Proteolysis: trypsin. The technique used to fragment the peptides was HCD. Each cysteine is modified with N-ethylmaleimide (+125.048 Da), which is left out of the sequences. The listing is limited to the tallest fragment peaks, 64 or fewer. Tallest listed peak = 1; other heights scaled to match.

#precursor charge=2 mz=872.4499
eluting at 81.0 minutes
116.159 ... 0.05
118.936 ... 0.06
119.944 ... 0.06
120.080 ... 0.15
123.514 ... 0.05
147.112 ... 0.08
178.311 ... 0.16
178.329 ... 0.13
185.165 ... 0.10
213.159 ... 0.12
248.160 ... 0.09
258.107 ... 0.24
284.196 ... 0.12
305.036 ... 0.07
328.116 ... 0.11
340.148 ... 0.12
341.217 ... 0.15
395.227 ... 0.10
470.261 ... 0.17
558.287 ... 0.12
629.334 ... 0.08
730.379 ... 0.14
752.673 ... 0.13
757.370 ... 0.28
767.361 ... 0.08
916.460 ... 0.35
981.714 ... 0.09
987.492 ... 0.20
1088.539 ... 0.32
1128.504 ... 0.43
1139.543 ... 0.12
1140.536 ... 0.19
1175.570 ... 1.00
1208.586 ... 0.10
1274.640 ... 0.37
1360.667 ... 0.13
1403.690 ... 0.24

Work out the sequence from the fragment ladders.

At charge 2+, a precursor m/z of 872.4499 gives a neutral mass of 1742.885 Da.

Take water plus a proton (19.018) as the start and read the y series from the C-terminus:
y1 147.112: +128.094 = K
y2 248.160: +101.048 = T
y3 395.227: +147.067 = F
y4 558.287: +163.060 = Y
y5 629.334: +71.047 = A
y6 730.379: +101.045 = T
y7 916.460: +186.081 = W
y8 987.492: +71.032 = A
y9 1088.539: +101.047 = T
y10 1175.570: +87.031 = S
y11 1274.640: +99.070 = V
y12 1403.690: +129.050 = E
Spacing between the final y ion and MH+: 340.20 = a gap (residues unknown)

b series from the N-terminal end, starting value H+ (1.007):
b2 213.159: +212.152 = possibly L/I + V
b3 341.217: +128.058 = Q
b4 470.261: +129.044 = E

These steps get as far as [212.152]QEVSTAWTAYFTK, leaving the gaps open.

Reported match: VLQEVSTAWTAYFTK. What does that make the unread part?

- VL: calculated 212.152, observed 212.152
The peptide's calculated mass is 1742.888 Da.

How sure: 0.99
Marked peaks:
1175.570	y10
1274.640	y11
916.460	y7
1088.539	y9
757.370	y13-18^2
258.107	internal-QE
1403.690	y12
987.492	y8
470.261	b4
120.080	imm. F
341.217	b3
730.379	y6
213.159	b2
558.287	y4
395.227	y3
185.165	a2
248.160	y2
629.334	y5
147.112	y1